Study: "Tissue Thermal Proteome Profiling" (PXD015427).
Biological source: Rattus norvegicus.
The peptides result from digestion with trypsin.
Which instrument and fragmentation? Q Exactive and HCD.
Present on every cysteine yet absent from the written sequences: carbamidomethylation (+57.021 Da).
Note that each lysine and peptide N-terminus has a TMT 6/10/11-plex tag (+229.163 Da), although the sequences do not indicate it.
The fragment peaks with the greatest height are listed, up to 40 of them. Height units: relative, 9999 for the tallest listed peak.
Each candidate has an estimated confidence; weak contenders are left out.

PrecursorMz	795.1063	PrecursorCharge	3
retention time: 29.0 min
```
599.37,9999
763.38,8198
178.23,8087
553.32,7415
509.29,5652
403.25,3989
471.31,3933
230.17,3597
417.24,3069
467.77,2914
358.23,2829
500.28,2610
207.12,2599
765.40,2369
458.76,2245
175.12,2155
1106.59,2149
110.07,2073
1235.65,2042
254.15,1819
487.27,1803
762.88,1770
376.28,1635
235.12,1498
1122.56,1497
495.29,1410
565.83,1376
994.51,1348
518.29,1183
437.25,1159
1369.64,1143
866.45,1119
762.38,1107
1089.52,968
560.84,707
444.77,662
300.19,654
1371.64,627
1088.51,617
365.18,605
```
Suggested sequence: QIQPHTTIIQQTPDHQLR, almost certain
Elemental formula: C101[13C]4H172N31[15N]O31
Mass error: -0.0 ppm
Backbone bonds with an ion: 13 of 17
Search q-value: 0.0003
Precursor neutral mass: 2382.297 Da
Annotation:
m/z 175.12: y(1)
m/z 553.32: y(4)
m/z 765.40: y(6)
m/z 866.45: y(7)
m/z 994.51: y(8)
m/z 1122.56: y(9)
m/z 1235.65: y(10)
m/z 358.23: b(1)
m/z 471.31: b(2)
m/z 599.37: b(3)
m/z 417.24: b(5)(2+)
m/z 467.77: b(6)(2+)
m/z 518.29: b(7)(2+)
m/z 458.76: b(6)-H2O(2+)
m/z 509.29: b(7)-H2O(2+)
m/z 565.83: b(8)-H2O(2+)
m/z 207.12: PH-CO internal
m/z 235.12: PH internal
m/z 110.07: imm. H
m/z 230.17: intact tag